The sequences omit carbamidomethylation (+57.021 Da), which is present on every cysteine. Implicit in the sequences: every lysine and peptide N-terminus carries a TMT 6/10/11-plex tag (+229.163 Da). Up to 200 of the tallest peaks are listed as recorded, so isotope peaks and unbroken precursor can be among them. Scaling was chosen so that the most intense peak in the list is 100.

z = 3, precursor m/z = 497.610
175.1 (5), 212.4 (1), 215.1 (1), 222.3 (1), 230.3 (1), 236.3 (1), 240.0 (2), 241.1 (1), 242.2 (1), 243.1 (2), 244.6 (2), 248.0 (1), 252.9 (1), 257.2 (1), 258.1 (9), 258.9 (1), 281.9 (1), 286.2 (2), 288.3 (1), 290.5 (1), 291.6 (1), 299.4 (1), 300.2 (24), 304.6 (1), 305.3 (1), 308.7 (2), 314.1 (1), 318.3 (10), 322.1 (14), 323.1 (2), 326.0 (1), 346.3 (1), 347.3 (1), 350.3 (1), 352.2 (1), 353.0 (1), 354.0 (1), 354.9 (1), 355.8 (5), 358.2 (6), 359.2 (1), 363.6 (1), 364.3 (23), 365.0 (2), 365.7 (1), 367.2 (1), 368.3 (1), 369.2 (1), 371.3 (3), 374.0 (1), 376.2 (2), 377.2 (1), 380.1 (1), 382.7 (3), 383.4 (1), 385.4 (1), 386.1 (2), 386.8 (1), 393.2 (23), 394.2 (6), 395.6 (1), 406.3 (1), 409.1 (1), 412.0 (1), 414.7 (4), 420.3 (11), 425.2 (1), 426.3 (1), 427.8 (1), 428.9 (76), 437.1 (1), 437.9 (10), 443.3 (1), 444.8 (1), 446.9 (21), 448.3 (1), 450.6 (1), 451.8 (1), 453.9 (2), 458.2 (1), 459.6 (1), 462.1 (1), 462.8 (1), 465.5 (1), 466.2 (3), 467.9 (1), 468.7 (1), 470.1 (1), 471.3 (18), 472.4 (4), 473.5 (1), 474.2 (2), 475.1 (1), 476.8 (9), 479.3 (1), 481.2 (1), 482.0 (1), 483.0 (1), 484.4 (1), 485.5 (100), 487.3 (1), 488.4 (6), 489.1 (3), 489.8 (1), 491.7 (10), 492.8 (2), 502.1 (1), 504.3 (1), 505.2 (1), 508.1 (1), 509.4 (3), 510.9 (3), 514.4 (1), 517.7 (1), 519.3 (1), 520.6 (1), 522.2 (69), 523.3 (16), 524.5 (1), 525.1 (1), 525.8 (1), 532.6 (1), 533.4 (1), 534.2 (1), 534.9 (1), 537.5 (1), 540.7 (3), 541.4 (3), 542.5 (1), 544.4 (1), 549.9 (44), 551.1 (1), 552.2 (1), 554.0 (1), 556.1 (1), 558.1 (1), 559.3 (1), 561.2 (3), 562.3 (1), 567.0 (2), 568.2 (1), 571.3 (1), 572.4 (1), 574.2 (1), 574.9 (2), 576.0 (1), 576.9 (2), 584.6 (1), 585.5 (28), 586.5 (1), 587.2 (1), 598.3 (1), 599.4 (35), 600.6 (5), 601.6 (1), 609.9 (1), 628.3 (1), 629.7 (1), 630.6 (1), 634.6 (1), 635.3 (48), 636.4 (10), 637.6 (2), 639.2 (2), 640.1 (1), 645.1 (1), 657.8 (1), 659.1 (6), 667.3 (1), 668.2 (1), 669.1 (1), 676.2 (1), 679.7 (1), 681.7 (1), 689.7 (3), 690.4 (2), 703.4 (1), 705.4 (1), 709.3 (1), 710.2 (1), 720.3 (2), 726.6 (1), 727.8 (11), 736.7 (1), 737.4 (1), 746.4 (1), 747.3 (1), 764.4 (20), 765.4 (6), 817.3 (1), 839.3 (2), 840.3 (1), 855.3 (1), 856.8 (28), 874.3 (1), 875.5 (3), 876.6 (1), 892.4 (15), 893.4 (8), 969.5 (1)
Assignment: QLQQELEAFR
Match probability: 99%
Modified residues: only the fixed ones; Elemental formula: C63[13C]4H108N17[15N]O20; Matched intensity: 74%; Cleavages seen: 9 of 9; Source protein: Tyrosine-protein phosphatase non-receptor type 23 (PTPN23, Q9H3S7); Protein's organism: Homo sapiens; Measured neutral mass: 1489.808 Da
Marked peaks:
175.1,y1
322.1,y2
393.2,y3
522.2,y4
635.3,y5
318.3,y5++
764.4,y6
382.7,y6++
892.4,y7
446.9,y7++
510.9,y8++
358.2,b1
471.3,b2
599.4,b3
300.2,b3++
364.3,b4++
428.9,b5++
485.5,b6++
549.9,b7++
585.5,b8++
659.1,b9++
437.9,y7-H2O++
476.8,b6-H2O++ or b6-NH3++
491.7,precursor-H2O+++
359.2,b1 isotope
394.2,y3 isotope
472.4,b2 isotope
523.3,y4 isotope
600.6,b3 isotope
636.4,y5 isotope
765.4,y6 isotope
893.4,y7 isotope

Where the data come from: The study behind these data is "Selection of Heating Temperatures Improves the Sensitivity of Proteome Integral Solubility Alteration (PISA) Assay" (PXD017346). The sample was obtained from Homo sapiens. The sample: material: cell line lysate. Proteins were digested with trypsin. Setup: Orbitrap Fusion, CID. Expect fragment mass errors of up to 0.5 m/z.